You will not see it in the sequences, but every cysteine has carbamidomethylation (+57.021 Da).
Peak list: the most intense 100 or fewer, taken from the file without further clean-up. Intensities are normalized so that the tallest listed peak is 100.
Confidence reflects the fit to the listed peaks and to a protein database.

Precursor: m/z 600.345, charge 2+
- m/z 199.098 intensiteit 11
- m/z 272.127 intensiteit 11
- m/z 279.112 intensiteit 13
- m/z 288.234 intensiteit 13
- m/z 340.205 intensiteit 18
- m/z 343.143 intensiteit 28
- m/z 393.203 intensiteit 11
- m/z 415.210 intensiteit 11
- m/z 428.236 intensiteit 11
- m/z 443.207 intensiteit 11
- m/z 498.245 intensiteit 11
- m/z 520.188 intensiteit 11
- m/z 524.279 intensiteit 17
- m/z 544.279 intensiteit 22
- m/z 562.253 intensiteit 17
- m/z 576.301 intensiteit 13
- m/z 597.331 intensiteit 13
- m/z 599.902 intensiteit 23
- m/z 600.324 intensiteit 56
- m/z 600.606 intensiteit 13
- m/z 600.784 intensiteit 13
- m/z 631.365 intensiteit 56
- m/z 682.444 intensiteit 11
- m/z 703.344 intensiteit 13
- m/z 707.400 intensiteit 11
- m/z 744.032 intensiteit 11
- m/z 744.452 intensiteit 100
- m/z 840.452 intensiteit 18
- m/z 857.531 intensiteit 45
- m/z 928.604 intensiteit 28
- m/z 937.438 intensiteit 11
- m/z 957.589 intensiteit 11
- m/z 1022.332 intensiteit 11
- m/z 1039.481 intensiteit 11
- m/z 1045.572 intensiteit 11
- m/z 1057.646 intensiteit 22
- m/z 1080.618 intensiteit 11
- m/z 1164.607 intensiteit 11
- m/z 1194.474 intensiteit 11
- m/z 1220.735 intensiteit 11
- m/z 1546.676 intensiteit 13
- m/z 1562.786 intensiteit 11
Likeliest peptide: AAEAIIIETIR - 90%
PTMs: none | Backbone bonds with an ion: 5 of 10 | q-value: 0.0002 | Measured neutral mass: 1198.675 Da | Residues whose order the peaks leave open: I7-R11
Matched peaks: 744.452 y6; 631.365 y5; 857.531 y7; 928.604 y8; 1057.646 y9; 272.127 b3

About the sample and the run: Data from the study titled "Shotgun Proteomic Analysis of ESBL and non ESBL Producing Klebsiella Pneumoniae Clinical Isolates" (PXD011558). The specimen is from Klebsiella pneumoniae subsp. pneumoniae KP5-1. For digestion, trypsin was used. Acquired on TripleTOF 5600.